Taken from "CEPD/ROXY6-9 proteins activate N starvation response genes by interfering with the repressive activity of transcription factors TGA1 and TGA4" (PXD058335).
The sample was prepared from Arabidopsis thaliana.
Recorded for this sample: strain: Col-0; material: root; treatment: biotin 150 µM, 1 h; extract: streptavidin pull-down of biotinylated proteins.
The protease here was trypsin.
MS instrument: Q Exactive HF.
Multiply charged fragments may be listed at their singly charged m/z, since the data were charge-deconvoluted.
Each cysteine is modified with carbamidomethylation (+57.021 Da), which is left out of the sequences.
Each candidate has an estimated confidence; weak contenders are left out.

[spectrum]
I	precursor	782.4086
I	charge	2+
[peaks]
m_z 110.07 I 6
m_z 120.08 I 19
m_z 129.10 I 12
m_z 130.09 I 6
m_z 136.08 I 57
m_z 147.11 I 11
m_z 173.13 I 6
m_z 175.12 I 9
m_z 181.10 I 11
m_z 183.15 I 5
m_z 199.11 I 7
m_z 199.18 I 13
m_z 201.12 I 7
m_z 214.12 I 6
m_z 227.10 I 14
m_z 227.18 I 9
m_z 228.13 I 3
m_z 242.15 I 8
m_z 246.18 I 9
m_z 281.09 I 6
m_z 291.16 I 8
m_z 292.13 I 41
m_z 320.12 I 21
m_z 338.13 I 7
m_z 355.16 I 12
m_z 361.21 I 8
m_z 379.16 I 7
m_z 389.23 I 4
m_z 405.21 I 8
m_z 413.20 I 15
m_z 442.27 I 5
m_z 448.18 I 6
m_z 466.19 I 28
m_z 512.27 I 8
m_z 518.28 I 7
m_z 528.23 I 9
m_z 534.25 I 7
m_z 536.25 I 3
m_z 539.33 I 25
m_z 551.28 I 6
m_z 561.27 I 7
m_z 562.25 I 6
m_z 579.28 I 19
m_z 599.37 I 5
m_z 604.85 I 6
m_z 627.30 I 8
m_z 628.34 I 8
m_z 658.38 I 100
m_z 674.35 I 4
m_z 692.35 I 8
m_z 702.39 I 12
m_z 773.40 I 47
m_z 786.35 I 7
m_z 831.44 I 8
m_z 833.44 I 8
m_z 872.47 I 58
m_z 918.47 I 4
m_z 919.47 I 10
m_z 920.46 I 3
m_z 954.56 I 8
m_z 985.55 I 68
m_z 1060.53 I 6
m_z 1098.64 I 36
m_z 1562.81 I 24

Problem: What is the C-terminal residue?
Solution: Lysine [K].

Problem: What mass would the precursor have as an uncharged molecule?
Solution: Taking the proton mass 1.00728 off the m/z and then multiplying by 2 gives 1562.803 Da.

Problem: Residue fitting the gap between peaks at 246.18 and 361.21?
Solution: gap=115.03; residue=aspartate (D); residue mass=115.03

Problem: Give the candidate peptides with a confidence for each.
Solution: SSYQLLVDPSLDVK (prob. 0.99)

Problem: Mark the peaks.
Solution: 658.38 [y6], 985.55 [y9], 872.47 [y8], 136.08 [imm Y], 773.40 [y7], 292.13 [YQ internal], 1098.64 [y10], 466.19 [b4], 320.12 [b3-H2O], 579.28 [b5], 413.20 [DPSL internal], 199.18 [LL-CO internal], 129.10 [y1-H2O], 147.11 [y1], 227.18 [LL internal], 246.18 [y2], 512.27 [PSLDV internal], 242.15 [QL internal], 405.21 [YQL internal], 361.21 [y3], 692.35 [b6], 379.16 [SYQ internal], 201.12 [SL internal], 561.27 [b5-H2O], 338.13 [b3], 448.18 [b4-H2O], 130.09 [y1-NH3], 562.25 [b5-NH3], 551.28 [a5], 604.85 [y11-H2O^2+], 173.13 [SL-CO internal], 674.35 [b6-H2O]